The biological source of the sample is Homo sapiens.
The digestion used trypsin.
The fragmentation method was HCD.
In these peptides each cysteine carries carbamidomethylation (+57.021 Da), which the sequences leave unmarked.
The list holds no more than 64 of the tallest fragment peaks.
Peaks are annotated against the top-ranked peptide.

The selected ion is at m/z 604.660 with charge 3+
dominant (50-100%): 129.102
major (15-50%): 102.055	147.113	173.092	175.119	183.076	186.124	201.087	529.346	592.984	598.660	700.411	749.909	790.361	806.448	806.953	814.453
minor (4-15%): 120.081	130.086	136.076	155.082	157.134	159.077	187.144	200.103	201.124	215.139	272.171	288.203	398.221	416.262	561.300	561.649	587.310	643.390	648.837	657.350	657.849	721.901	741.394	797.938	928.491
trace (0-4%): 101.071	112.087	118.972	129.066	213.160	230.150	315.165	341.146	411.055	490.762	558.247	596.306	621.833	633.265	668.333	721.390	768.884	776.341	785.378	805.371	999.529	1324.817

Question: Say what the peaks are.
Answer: 749.909 [y14++] | 201.087 [b2] | 598.660 [precursor-H2O+++] | 173.092 [a2] | 700.411 [y6] | 175.119 [y1] | 529.346 [y4] | 814.453 [y7] | 806.953 [y15++ M+1] | 102.055 [a1] | 806.448 [y15++] | 183.076 [b2-H2O] | 186.124 [int(GK)] | 741.394 [y14-NH3++] | 416.262 [y3] | 643.390 [y5] | 288.203 [y2] | 561.649 [y16+++] | 797.938 [y15-NH3++] | 657.350 [y12++] | 648.837 [y12-NH3++] | 928.491 [y8] | 398.221 [b8-H2O++] | 101.071 [Q immonium] | 721.390 [y13++] | 999.529 [y9] | 490.762 [b10-H2O++] | 315.165 [int(AKD)] | 621.833 [y11++] | 112.087 [R-NH3 immonium]

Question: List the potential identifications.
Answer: EALGKAKDANNGNLQLR
Reliability: 99%
Also possible: none found